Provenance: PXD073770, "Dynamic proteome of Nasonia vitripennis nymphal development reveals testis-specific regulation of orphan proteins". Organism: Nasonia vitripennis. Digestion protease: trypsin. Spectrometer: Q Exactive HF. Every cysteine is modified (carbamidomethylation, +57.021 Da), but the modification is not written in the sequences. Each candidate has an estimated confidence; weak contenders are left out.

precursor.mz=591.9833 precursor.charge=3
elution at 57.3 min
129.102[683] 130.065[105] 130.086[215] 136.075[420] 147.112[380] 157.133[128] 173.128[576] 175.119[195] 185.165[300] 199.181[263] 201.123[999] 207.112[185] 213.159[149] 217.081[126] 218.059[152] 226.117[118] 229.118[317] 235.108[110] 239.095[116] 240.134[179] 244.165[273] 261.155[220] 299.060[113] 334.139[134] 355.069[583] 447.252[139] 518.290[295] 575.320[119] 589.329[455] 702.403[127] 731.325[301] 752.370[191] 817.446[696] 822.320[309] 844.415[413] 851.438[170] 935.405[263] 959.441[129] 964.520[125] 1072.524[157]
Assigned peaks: 147.112 is y1, 261.155 is y2, 447.252 is y4, 518.290 is y5, 589.329 is y6, 702.403 is y7, 817.446 is y8, 731.325 is b7, 844.415 is b8, 1072.524 is b10, 129.102 is y1-H2O, 130.086 is y1-NH3, 226.117 is b2-NH3
ID: NKTESGNLLDIAASVNK (99%)
PTMs: none
Molecular formula: C74H128N22O28
Monoisotopic mass: 1772.9268 Da
Mass error: +0.7 ppm
Explained intensity: 38%
Backbone bonds with an ion: 9 of 16
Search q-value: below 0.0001
From protein: Uncharacterized protein (A0A7M6W8J7)
Taxon: Nasonia vitripennis
Measured neutral mass: 1772.928 Da